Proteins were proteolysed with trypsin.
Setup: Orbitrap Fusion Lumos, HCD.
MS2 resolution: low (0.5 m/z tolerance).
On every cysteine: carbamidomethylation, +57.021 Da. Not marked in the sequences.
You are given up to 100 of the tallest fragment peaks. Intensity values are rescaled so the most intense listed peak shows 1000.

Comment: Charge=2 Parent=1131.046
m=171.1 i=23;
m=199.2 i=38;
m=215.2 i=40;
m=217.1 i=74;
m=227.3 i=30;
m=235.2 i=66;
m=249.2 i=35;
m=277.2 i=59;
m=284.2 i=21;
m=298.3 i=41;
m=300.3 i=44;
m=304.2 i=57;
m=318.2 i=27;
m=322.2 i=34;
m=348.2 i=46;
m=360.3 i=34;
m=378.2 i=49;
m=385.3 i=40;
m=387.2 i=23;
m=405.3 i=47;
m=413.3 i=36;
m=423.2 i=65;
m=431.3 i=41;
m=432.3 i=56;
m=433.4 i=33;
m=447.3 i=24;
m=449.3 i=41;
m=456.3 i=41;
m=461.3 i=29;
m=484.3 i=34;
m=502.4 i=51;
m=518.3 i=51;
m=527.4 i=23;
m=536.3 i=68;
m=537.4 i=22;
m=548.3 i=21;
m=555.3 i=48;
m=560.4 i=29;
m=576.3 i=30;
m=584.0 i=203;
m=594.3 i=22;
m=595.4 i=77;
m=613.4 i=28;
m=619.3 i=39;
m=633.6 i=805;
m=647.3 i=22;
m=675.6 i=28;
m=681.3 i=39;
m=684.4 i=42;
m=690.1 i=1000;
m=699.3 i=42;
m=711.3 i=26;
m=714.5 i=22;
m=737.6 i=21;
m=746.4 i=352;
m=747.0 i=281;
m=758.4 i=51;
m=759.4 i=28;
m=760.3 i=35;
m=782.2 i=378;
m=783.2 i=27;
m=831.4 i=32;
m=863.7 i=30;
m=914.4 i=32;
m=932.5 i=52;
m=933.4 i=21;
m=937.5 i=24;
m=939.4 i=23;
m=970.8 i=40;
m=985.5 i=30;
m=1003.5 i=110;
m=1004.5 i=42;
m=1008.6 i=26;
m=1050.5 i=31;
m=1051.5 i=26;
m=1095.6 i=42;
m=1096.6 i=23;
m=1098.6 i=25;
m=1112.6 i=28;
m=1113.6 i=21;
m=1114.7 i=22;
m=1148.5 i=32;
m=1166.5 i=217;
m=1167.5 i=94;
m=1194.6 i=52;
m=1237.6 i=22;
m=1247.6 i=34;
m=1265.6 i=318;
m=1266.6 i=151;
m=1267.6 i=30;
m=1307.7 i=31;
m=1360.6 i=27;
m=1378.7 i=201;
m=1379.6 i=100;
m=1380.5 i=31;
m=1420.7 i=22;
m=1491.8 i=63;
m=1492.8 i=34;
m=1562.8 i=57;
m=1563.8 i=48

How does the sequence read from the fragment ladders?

Precursor neutral mass is 2260.077 Da (m/z 1131.046, charge state 2+).

y fragments, read from the C-terminus, starting with one water and one proton (19.018):
y2 235.2: +216.2 = a gap that may be D + T, or E + S (this step gives no order)
y3 322.2: +87.0 = S
y4 423.2: +101.0 = T
y5 536.3: +113.1 = L/I
y6 699.3: +163.0 = Y
y 1095.6: +396.3 = a gap of unknown composition
Step from the final y ion to the whole peptide (MH+): 1165.5 = a gap of unknown composition

Take a proton (1.007) as the start and read the b series from the N-terminus:
b 456.3: +455.3 = a gap of unknown composition
b 555.3: +99.0 = V
b 684.4: +129.1 = E
b 831.4: +147.0 = maybe F, or M(+15.99)
b 932.5: +101.1 = T
b 1003.5: +71.0 = A
b 1166.5: +163.0 = Y
b 1265.6: +99.1 = V
b 1378.7: +113.1 = L/I
b 1491.8: +113.1 = L/I
b 1562.8: +71.0 = A

From these steps alone: (455.3 Da)VE(147.0 Da)TAYVLLAYLTS(216.2 Da). Each L may be isoleucine.

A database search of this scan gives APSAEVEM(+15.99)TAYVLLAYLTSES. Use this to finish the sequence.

The gap of 455.3 is APSAE, calculated 455.202.
The gap of 147.0 is M(+15.99), calculated 147.035.
The gap of 216.2 is ES, calculated 216.075.
Its calculated mass is 2260.082 Da, and the precursor gives 2260.077.

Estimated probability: 0.99
Fragment matches:
y2-H2O: 217.1
y2: 235.2
y3-H2O: 304.2
y3: 322.2
y4-H2O: 405.3
y4: 423.2
b5: 456.3
y5-H2O: 518.3
a6: 527.4
y5: 536.3
b6: 555.3
y6-H2O: 681.3
b7: 684.4
y6: 699.3
b8: 831.4
b9-H2O: 914.4
b9: 932.5
b9 M+1: 933.4
b10-H2O: 985.5
b10: 1003.5
b10 M+1: 1004.5
y10: 1095.6
y10 M+1: 1096.6
b11-H2O: 1148.5
b11: 1166.5
b11 M+1: 1167.5
a12: 1237.6
b12-H2O: 1247.6
b12: 1265.6
b12 M+1: 1266.6
b13-H2O: 1360.6
b13: 1378.7
b13 M+1: 1379.6
b14: 1491.8
b14 M+1: 1492.8
b15: 1562.8
b15 M+1: 1563.8